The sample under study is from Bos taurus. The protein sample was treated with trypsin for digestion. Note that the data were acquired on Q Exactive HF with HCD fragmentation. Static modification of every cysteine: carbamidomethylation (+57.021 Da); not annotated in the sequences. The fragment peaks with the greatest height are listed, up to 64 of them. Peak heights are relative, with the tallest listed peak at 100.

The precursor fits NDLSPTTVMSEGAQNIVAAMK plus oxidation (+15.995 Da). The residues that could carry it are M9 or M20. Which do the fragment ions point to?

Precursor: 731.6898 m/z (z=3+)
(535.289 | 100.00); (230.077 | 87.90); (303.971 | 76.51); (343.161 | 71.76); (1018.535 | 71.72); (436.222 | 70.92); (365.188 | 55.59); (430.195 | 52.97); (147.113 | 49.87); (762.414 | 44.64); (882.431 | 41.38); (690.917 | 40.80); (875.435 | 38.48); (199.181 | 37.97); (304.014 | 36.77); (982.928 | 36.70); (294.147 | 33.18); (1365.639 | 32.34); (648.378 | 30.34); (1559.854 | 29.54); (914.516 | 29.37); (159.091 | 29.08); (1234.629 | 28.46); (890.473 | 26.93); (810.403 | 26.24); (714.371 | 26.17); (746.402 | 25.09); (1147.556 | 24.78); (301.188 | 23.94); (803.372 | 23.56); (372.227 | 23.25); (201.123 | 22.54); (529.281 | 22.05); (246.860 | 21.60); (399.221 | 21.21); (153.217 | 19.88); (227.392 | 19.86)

The site is M20, and the peptide is written NDLSPTTVMSEGAQNIVAAM(ox)K. A modification at M20 accounts for y4 at 436.222, y5 at 535.289 and y10 at 1018.535, whereas one at M9 does not.

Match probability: 99%
Ion assignments:
y1: 147.113
LS internal: 201.123
b2: 230.077
y2: 294.147
y3-CH4SO: 301.188
b3: 343.161
y3: 365.188
y4-CH4SO: 372.227
LSPT internal: 399.221
b4: 430.195
y4: 436.222
y5: 535.289
y6: 648.378
y7: 762.414
b8-H2O: 810.403
y17(2+): 882.431
y8: 890.473
y10: 1018.535
y11: 1147.556
y12: 1234.629
y13: 1365.639